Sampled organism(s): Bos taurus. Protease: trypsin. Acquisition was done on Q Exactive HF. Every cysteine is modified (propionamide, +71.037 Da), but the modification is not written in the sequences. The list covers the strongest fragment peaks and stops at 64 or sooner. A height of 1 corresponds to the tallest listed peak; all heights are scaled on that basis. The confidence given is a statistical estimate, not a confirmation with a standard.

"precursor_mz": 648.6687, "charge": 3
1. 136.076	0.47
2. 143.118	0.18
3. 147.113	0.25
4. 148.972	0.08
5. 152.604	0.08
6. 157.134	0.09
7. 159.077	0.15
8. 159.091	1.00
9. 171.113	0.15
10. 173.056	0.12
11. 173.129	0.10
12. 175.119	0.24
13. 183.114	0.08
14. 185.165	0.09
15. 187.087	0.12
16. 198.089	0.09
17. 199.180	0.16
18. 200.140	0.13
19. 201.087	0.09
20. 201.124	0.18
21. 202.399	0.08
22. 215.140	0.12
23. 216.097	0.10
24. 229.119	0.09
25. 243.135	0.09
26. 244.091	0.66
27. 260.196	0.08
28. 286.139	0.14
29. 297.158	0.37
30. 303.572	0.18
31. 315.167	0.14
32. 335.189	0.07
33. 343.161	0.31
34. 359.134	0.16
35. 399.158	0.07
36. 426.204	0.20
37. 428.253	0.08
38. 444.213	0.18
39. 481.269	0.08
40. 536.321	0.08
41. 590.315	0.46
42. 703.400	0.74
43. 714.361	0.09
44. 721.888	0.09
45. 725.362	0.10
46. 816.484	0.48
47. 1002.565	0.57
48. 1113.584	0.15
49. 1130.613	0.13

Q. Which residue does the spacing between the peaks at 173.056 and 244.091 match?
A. The match is alanine (A): gap 71.035, residue mass 71.037.

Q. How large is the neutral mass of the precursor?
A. 1942.984 Da, where the mass equals 3 times (m/z − 1.00728).

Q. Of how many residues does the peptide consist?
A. 17 amino acid residues.

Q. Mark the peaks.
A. 143.118 -> internal-AV-CO | 147.113 -> y1 | 159.091 -> immonium W | 171.113 -> internal-AV | 173.056 -> b2 | 201.124 -> internal-ID-CO | 215.140 -> internal-TL | 216.097 -> a3 | 229.119 -> internal-ID | 244.091 -> b3 | 260.196 -> y2 | 286.139 -> internal-DAV | 315.167 -> a4 | 343.161 -> b4 | 359.134 -> internal-DGW | 444.213 -> internal-INDT | 590.315 -> y5 | 703.400 -> y6 | 816.484 -> y7 | 1002.565 -> y8 | 1113.584 -> y9-NH3 | 1130.613 -> y9

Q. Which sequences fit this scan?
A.
  GDAVIDGWQWLINDTLK | firm

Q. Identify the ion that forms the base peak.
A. The ion observed at m/z 159.091 is immonium W. It represents the immonium ion of tryptophan.

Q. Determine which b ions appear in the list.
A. b2, b3 and b4.